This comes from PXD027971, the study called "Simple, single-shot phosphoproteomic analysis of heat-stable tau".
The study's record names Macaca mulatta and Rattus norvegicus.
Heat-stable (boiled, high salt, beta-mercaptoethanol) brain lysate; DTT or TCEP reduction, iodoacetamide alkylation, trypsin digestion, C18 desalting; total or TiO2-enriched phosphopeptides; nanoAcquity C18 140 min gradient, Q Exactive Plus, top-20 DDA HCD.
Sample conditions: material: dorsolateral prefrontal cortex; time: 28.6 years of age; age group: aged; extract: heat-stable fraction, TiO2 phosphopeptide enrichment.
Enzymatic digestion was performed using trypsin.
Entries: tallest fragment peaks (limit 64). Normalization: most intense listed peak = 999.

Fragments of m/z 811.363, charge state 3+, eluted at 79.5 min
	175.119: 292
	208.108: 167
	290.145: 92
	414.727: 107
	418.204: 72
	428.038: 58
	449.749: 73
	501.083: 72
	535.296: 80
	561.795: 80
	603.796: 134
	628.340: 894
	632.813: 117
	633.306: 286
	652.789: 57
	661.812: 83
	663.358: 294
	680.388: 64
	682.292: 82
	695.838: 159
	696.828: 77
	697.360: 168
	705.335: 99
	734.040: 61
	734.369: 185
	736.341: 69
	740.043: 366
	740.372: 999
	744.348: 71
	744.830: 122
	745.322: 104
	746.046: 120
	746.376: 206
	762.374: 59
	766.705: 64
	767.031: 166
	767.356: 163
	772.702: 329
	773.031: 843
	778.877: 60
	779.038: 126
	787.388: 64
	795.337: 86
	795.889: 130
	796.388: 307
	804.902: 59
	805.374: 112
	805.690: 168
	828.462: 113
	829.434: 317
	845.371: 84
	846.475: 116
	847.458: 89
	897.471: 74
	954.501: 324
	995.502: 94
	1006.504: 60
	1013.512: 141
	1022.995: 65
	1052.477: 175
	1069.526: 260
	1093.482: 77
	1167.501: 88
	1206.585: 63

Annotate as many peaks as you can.
175.119  y1 +R
290.145  y2 +D
418.204  y3 +Q
628.340  y5 +PL
795.337  y6 +S(ph)
1052.477  y9 +GSL
1167.501  y10 +D
652.789  y11²⁺ +H
744.830  y13²⁺ +PS
680.388  b6
697.360  y6-H3PO4
897.471  y8-H3PO4
954.501  y9-H3PO4
1069.526  y10-H3PO4
1206.585  y11-H3PO4
603.796  y11-H3PO4²⁺
695.838  y13-H3PO4²⁺
208.108  b2-H2O
535.296  b5-NH3
663.358  b6-NH3
682.292  b12-NH3²⁺
805.690  parent-NH3³⁺

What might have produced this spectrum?
QPGLRQPS(ph)PSHDGSLS(ph)PLQDR, 98%

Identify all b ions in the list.
b6.

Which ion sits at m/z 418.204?
For m/z 418.204, the assignment is y3: the last 3 residues (QDR), charge 1+.

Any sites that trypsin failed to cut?
The chain stayed uncut after R5, which makes 1.